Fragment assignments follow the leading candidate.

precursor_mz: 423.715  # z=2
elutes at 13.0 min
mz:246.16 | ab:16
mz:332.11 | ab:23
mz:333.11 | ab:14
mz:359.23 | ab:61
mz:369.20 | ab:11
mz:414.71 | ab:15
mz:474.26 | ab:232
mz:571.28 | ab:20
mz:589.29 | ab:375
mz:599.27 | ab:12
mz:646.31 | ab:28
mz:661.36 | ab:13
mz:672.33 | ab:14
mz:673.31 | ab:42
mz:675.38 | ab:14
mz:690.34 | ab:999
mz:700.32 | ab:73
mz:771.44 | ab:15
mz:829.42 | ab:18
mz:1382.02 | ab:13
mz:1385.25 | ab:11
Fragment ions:
y2: 246.16
y3: 359.23
y4: 474.26
y5: 589.29
y6: 690.34
b7: 672.33
y5-H2O: 571.28
y6-NH3: 673.31
precursor-H2O(2+): 414.71
ID: GVTDDIAR
Probability: 0.99
PTMs: none
Formula: C34H59N11O14
Intensity explained: 88%
Bonds covered: 6 of 7
Source protein: Succinate--CoA ligase [ADP-forming] subunit beta, mitochondrial (PDIGIT_LOCUS13543, A0A9W4UTC5)
Position in protein: 193-200
Neutral mass: 845.415 Da
Residues whose order the peaks leave open: G1-V2

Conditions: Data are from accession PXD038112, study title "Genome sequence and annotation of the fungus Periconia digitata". The biological source of the sample is Periconia digitata. enzyme=trypsin. Data acquired on timsTOF Pro.